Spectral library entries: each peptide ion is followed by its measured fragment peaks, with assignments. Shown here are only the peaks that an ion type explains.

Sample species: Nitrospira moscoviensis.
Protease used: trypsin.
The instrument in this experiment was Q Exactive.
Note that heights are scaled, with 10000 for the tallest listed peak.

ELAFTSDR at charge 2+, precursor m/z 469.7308
84.044;776 <imm. E-H2O>|86.097;3083 <imm. L/I>|
102.055;1029 <a1>|112.086;267 <imm. R-NH3>|
120.080;10000 <imm. F>|158.092;650 <y1-NH3>|
175.118;4661 <y1>|191.117;1827 <internal AF-CO>|
215.138;8276 <a2>|219.111;632 <internal AF>|
221.127;544 <internal FT-CO>|225.122;1389 <b2-H2O>|
243.132;2084 <b2>|249.122;579 <internal FT>|
273.117;538 <y2-NH3>|290.145;414 <y2>|
296.159;776 <b3-H2O>|304.143;563 <y5-H2O++>|
313.149;269 <y5++>|339.662;782 <y6-H2O++>|
360.150;564 <y3-NH3>|377.176;2432 <y3>|
461.194;453 <y4-NH3>|478.223;6948 <y4>|
607.284;573 <y5-H2O>|608.270;277 <y5-NH3>|
625.290;3828 <y5>|678.311;328 <y6-H2O>|
696.327;4666 <y6>
Probability: 99%

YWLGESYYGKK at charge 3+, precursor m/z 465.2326
102.056;735 <imm. E>|129.103;3311 <y1-H2O>|
130.087;770 <y1-NH3>|136.076;10000 <imm. Y>|
143.118;420 <internal LG-CO>|147.113;1005 <y1>|
159.077;472 <internal GE-CO>|159.092;1904 <imm. W>|
171.113;674 <internal LG>|186.124;1237 <internal GK>|
187.072;483 <internal GE>|275.209;373 <y2>|
322.156;1552 <a2>|332.230;1082 <y3>|
350.151;922 <b2>|495.293;1074 <y4>|
658.356;381 <y5>|745.391;616 <y6>|
931.453;1193 <y8>
Probability: 98%

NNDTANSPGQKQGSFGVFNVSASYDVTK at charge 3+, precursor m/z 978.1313
202.082;1085 <internal NS>|212.067;3057 <b2-NH3>|
229.094;3269 <b2>|248.161;3052 <y2>|
262.120;2942 <internal FN>|283.141;3027 <internal PGQ>|
304.167;1137 <internal FGV>|327.096;1283 <b3-NH3>|
344.121;2634 <b3>|347.230;2629 <y3>|
361.188;1284 <internal VFN>|366.131;1562 <internal SYD>|
411.239;1722 <internal PGQK>|427.161;1689 <b4-H2O>|
428.144;1792 <b4-NH3>|445.170;2064 <b4>|
462.257;2141 <y4>|498.199;1128 <b5-H2O>|
516.205;1320 <b5>|625.325;2379 <y5>|
712.353;3804 <y6>|717.284;1097 <b7>|
783.394;3140 <y7>|870.422;10000 <y8>|
969.495;4602 <y9>|1083.536;3438 <y10>|
1230.600;5688 <y11>|1329.676;1049 <y12>|
1386.692;1394 <y13>
Probability: 99%

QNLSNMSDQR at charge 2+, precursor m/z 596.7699
84.045;1652 <imm. Q-NH3>|86.097;5356 <imm. L/I>|
101.071;1959 <a1>|112.087;337 <imm. R-NH3>|
175.118;1418 <y1>|202.081;401 <internal SN>|
225.097;2905 <b2-H2O>|226.081;1841 <b2-NH3>|
243.107;2222 <b2>|285.165;425 <y2-H2O>|
286.149;878 <y2-NH3>|303.176;10000 <y2>|
338.181;661 <b3-H2O>|339.164;1205 <b3-NH3>|
356.191;558 <b3>|418.203;468 <y3>|
426.196;397 <b4-NH3>|505.235;1686 <y4>|
587.762;949 <precursor-H2O++>|636.273;1556 <y5>|
733.290;677 <y6-NH3>|750.316;1854 <y6>|
820.324;563 <y7-NH3>|837.347;3997 <y7>|
872.354;606 <b8-H2O>|950.429;1805 <y8>
Probability: 99%